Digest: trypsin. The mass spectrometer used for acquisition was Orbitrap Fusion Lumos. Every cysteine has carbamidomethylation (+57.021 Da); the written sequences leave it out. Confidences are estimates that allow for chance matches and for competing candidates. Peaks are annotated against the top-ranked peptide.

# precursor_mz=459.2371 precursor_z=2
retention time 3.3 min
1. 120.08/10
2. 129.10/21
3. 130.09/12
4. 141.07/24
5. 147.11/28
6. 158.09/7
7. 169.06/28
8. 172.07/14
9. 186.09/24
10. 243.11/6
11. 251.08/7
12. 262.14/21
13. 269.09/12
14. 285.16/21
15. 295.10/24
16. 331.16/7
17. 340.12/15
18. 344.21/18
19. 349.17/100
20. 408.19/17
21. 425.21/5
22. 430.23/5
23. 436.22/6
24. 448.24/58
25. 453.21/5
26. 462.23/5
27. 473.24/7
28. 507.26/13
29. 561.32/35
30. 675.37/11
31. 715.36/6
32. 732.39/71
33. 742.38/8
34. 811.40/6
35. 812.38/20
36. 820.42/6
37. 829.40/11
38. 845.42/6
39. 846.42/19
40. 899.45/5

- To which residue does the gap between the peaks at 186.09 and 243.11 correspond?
  With a residue mass of 57.02, glycine (G) matches the gap of 57.02.

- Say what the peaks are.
  * 147.11 = y1+
* 262.14 = y2+
* 349.17 = y3+
* 448.24 = y4+
* 561.32 = y5+
* 675.37 = y6+
* 732.39 = y7+
* 846.42 = y8+
* 186.09 = b2+
* 243.11 = b3+
* 129.10 = y1-H2O+
* 130.09 = y1-NH3+
* 331.16 = y3-H2O+
* 430.23 = y4-H2O+
* 715.36 = y7-NH3+
* 829.40 = y8-NH3+
* 169.06 = b2-NH3+
* 340.12 = b4-NH3+
* 158.09 = a2+
* 172.07 = internal-NG
* 285.16 = internal-GNL

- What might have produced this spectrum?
  ANGNLVSDK
Match probability: 99%
Runners-up: none in contention

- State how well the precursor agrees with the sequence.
  Calculated m/z 459.2380 implies an error of -1.9 ppm.

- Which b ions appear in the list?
  b2 and b3.

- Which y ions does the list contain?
  y1, y2, y3, y4, y5, y6, y7 and y8.